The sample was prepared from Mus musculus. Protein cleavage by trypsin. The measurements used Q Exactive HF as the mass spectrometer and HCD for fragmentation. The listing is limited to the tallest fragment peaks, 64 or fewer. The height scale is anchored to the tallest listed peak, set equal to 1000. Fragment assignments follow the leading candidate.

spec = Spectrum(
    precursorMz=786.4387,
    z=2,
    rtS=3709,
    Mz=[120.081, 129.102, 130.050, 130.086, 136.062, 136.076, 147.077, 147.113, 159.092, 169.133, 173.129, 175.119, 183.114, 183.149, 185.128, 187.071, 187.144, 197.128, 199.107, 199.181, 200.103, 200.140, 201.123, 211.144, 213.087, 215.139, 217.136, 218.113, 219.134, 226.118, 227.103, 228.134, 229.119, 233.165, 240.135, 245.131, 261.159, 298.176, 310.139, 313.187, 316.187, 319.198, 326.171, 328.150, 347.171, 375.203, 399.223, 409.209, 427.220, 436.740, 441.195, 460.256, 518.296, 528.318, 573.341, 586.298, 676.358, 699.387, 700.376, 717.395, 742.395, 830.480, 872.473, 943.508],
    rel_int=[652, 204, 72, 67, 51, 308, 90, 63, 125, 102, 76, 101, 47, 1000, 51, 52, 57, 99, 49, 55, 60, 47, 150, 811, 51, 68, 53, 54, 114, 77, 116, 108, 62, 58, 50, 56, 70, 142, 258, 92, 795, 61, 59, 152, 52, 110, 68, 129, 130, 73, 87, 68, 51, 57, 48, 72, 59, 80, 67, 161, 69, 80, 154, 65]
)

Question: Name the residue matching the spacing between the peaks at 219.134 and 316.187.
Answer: Gap of 97.053 observed, consistent with residue mass 97.053 for proline (P).

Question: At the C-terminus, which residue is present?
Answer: It is serine (S).

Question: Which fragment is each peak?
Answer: y2 at 219.134 | y3 at 316.187 | y7 at 742.395 | b2 at 185.128 | b3 at 313.187 | b4 at 460.256 | b5 at 573.341 | b7 at 717.395 | b8 at 830.480 | y2-18 at 201.123 | y3-18 at 298.176 | b7-18 at 699.387 | internal-PET-18 at 310.139 | internal-PET at 328.150 | internal-AQF at 347.171 | internal-PETV at 427.220 | imm(F) at 120.081

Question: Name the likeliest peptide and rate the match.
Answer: {"IAQFLSGIPETVPLS": "99%"}

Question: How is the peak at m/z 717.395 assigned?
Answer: At m/z 717.395 the ion is b7, which denotes the first 7 residues (IAQFLSG), charge 1+.